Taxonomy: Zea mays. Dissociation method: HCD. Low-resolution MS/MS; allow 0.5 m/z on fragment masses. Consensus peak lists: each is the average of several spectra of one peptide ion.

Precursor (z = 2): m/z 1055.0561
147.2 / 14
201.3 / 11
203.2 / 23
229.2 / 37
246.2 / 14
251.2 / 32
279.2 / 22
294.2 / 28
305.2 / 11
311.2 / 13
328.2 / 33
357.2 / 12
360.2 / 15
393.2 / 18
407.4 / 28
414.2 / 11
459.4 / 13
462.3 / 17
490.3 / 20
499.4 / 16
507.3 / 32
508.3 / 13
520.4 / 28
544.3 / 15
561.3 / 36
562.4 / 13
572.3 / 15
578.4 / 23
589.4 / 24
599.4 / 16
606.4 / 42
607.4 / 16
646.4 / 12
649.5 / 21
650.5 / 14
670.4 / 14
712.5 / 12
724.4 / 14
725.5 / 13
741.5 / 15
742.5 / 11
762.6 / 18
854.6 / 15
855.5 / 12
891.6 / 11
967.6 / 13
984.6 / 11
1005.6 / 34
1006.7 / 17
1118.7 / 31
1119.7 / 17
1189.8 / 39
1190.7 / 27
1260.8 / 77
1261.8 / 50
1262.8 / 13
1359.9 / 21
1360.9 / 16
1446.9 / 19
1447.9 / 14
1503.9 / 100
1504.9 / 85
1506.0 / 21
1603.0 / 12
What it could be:
#1 FMNNVGSVAALNELEILFK | 0.99
Molecular formula: C96H153N23O28S
Share of listed intensity explained: 66%
Cleavages seen: 17 of 18
Order taken from the database: F1-M2
Peaks accounted for: 1503.9 [y14] | 1504.9 [y14 M+1] | 1260.8 [y11] | 1261.8 [y11 M+1] | 606.4 [b5] | 1189.8 [y10] | 1005.6 [y8] | 507.3 [b4] | 251.2 [a2] | 1118.7 [y9] | 407.4 [y3] | 294.2 [y2] | 520.4 [y4] | 1190.7 [y10 M+1] | 589.4 [b5-NH3] | 578.4 [a5] | 279.2 [b2] | 649.5 [y5] | 1359.9 [y12] | 490.3 [b4-NH3] | 1446.9 [y13] | 762.6 [y6] | 393.2 [b3] | 1006.7 [y8 M+1] | 1119.7 [y9 M+1] | 607.4 [b5 M+1] | 1360.9 [y12 M+1] | 1447.9 [y13 M+1] | 147.2 [y1] | 508.3 [b4 M+1] | 646.4 [b6-NH3] | 1603.0 [y15] | 891.6 [y7]